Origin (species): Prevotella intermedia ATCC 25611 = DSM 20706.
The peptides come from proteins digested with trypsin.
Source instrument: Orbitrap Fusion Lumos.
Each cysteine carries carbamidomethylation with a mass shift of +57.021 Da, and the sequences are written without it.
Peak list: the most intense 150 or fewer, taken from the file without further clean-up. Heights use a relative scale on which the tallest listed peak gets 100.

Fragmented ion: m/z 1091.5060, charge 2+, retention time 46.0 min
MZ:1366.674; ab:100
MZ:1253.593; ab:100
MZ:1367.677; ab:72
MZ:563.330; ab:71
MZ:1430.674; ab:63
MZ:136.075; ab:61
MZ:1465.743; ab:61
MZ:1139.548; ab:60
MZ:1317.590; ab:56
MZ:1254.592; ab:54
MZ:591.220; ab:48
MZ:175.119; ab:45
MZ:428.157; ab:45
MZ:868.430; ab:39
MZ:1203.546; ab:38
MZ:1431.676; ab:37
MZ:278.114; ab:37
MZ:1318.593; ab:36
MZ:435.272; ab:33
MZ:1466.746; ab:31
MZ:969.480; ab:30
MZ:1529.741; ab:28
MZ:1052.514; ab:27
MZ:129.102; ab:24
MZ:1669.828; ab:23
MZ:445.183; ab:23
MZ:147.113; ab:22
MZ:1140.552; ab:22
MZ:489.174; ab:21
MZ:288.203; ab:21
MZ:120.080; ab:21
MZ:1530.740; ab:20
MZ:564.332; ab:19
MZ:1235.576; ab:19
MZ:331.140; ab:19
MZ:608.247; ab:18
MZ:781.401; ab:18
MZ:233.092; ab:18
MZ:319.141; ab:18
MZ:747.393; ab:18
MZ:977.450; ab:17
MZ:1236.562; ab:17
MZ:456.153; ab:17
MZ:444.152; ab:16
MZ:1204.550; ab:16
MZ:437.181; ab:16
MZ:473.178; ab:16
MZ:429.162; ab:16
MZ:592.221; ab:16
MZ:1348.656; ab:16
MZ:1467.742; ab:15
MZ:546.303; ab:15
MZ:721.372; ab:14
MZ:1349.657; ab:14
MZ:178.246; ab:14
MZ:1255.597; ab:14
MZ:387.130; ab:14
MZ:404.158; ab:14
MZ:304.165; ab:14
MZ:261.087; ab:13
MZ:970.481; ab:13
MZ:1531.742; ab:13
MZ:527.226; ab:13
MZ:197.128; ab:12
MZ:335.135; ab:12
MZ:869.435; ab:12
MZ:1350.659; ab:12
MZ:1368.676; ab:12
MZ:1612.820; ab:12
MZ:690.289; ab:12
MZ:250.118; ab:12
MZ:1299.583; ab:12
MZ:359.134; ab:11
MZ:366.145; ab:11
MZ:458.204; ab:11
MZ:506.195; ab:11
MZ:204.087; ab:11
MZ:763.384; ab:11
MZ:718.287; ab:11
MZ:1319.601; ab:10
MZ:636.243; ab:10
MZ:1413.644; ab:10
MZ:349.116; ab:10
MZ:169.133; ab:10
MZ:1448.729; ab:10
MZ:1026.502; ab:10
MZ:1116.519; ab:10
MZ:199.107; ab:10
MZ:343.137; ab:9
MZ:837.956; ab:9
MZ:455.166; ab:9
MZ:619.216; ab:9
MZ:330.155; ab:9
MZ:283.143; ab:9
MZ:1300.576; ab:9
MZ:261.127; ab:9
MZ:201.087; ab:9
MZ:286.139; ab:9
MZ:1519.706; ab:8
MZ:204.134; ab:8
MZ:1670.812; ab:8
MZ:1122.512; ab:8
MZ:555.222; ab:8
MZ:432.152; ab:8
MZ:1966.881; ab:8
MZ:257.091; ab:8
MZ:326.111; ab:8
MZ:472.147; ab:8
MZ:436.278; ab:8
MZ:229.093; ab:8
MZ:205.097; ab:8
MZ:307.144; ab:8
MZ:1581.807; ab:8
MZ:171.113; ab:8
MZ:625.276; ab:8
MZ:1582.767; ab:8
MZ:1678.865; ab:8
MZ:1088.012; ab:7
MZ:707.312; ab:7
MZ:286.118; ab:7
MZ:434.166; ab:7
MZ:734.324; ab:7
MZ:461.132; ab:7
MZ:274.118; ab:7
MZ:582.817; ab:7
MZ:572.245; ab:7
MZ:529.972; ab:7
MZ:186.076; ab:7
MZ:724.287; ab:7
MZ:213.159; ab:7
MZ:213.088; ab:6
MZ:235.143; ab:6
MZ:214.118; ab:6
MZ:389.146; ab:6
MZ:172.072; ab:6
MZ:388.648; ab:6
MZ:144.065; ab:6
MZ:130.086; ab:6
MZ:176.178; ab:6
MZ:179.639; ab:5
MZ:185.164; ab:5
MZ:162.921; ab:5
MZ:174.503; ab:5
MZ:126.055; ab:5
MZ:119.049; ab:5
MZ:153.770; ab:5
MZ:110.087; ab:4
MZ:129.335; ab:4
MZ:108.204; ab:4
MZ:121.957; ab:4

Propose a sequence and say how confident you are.
* YNGNGFVLNSM(+15.99)TSW(+31.99)QFLR: 90%

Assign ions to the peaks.
- 175.12: y1
- 288.20: y2
- 435.27: y3
- 563.33: y4
- 781.40: y5
- 868.43: y6
- 969.48: y7
- 1116.52: y8
- 1203.55: y9
- 1317.59: y10
- 1430.67: y11
- 1529.74: y12
- 278.11: b2
- 335.14: b3
- 506.20: b5
- 546.30: y4-NH3
- 1052.51: y8-CH4SO
- 1139.55: y9-CH4SO
- 1253.59: y10-CH4SO
- 1299.58: y10-H2O
- 1366.67: y11-CH4SO
- 1413.64: y11-NH3
- 1465.74: y12-CH4SO
- 1612.82: y13-CH4SO
- 1669.83: y14-CH4SO
- 261.09: b2-NH3
- 432.15: b4-NH3
- 489.17: b5-NH3
- 636.24: b6-NH3
- 734.32: b7-H2O
- 250.12: a2
- 307.14: a3
- 229.09: internal-GNG
- 304.17: internal-GFV
- 319.14: internal-NGF
- 343.14: internal-NGNG
- 349.12: internal-NSM(+15.99)
- 434.17: internal-SW(+31.99)Q
- 120.08: Imm-F
- 136.08: Imm-Y
- 436.28: y3 13C
- 564.33: y4 13C
- 869.44: y6 13C
- 970.48: y7 13C
- 1140.55: y9-CH4SO 13C
- 1204.55: y9 13C
- 1254.59: y10-CH4SO 13C
- 1255.60: y10-CH4SO 13C2
- 1300.58: y10-H2O 13C
- 1318.59: y10 13C
- 1319.60: y10 13C2
- 1367.68: y11-CH4SO 13C
- 1368.68: y11-CH4SO 13C2
- 1431.68: y11 13C
- 1466.75: y12-CH4SO 13C
- 1467.74: y12-CH4SO 13C2
- 1530.74: y12 13C
- 1531.74: y12 13C2

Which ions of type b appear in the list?
b2, b3 and b5.

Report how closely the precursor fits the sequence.
The error is +1.1 ppm, given a calculated m/z of 1091.5047.